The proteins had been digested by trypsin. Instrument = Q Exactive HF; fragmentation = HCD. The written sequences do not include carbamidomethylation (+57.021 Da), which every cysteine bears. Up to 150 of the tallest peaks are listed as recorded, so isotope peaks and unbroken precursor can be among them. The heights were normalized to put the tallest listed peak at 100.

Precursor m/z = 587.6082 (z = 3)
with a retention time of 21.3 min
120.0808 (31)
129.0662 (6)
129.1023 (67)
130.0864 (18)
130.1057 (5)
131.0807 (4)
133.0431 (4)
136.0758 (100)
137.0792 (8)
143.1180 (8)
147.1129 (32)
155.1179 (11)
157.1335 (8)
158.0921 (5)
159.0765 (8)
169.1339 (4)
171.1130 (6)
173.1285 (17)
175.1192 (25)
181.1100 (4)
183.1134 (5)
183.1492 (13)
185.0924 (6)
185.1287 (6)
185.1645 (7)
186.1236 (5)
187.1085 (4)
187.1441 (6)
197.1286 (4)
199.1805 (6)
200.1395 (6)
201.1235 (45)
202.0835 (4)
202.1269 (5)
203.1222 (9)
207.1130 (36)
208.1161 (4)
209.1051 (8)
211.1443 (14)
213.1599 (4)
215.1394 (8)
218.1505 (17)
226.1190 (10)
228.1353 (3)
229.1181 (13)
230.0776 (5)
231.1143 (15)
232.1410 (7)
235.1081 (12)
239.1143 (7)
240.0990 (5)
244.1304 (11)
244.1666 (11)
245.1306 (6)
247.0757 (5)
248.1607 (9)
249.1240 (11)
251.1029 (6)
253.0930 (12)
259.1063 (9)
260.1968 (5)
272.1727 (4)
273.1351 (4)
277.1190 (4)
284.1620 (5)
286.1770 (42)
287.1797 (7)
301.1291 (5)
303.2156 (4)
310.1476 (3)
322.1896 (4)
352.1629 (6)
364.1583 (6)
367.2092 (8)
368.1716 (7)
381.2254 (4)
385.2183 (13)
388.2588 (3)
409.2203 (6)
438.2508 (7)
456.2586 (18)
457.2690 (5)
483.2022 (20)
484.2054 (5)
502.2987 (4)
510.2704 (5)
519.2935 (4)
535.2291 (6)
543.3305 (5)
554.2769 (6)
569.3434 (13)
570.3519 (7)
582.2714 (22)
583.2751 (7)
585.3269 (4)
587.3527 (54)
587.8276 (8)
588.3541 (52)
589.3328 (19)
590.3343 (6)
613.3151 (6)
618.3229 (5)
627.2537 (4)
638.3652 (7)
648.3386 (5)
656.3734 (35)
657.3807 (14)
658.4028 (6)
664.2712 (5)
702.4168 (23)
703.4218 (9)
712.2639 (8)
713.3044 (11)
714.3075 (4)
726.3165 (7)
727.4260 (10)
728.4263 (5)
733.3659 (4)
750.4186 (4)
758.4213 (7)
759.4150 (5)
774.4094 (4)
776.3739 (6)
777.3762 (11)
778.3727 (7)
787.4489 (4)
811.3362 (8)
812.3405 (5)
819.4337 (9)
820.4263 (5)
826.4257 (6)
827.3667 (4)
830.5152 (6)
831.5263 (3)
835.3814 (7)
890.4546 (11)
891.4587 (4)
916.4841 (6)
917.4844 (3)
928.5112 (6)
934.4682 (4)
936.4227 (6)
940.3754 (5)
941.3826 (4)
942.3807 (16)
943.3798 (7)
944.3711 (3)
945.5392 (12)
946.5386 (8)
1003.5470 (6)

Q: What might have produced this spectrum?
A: {"VMHDVMNDYSIAHTK": "high, 99%"}

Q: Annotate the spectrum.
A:
y1-18 129.1023
y1-17 130.0864
y1-18 M+1 130.1057
imm(Y) 136.0758
imm(Y) M+1 137.0792
y1 147.1129
a2 203.1222
b2 231.1143
y2 248.1607
internal IAH 322.1896
internal HDV 352.1629
y3-18 367.2092
b3 368.1716
y3 385.2183
internal SIAH 409.2203
y4-18 438.2508
y4 456.2586
b4 483.2022
b4 M+1 484.2054
a5 554.2769
y5 569.3434
y5 M+1 570.3519
b5 582.2714
b5 M+1 583.2751
y6-18 638.3652
y6 656.3734
y6 M+1 657.3807
b6 713.3044
b6 M+1 714.3075
y7 819.4337
b7 827.3667
y8 934.4682
b8 942.3807
b8 M+1 943.3798

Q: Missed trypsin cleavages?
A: No site was missed.

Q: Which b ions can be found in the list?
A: b2, b3, b4, b5, b6, b7 and b8.

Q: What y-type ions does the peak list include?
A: y1, y2, y3, y4, y5, y6, y7 and y8.

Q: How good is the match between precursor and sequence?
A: Theoretical m/z 587.6080; mass error +0.3 ppm.